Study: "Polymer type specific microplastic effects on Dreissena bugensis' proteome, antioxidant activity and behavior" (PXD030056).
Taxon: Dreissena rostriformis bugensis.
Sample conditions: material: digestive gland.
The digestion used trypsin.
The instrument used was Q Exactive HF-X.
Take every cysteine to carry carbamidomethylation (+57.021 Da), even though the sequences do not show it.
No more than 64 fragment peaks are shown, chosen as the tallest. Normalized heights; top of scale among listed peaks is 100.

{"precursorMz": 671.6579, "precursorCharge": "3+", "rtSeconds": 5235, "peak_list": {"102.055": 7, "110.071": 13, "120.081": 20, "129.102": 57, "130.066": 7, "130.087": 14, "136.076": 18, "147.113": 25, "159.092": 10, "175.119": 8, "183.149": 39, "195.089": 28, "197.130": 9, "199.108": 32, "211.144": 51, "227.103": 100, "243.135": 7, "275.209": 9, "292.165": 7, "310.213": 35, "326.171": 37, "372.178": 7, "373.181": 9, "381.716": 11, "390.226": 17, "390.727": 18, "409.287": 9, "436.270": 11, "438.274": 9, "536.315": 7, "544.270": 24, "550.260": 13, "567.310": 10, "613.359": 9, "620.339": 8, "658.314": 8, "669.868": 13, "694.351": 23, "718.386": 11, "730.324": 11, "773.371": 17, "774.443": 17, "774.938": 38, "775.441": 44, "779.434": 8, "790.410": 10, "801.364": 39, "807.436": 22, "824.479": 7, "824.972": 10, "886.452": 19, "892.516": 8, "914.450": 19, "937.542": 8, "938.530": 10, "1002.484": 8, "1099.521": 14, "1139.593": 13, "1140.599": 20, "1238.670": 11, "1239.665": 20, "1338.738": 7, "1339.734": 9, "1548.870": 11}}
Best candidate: RTDGGGWALPGGMVNPGENK
Est. probability: 0.90
Could also be: none
Elemental formula: C85H133N27O28S | Backbone bonds with an ion: 7 of 19 | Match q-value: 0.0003 | From protein: Nudix hydrolase domain-containing protein (DPMN_008342, A0A9D4MZ36) | Position in protein: 149-168 | Stretches of unproven order: R1-D3, G4-W7, P10-V14, P16-N19
Labelled peaks: 102.06: Imm-E; 129.10: y1-H2O; 130.09: y1-NH3; 147.11: y1; 159.09: Imm-W; 373.18: b3; 544.27: y5; 550.26: y11^2; 658.31: y6; 730.32: b7; 773.37: a8; 801.36: b8; 886.45: a9; 914.45: b9; 1099.52: y11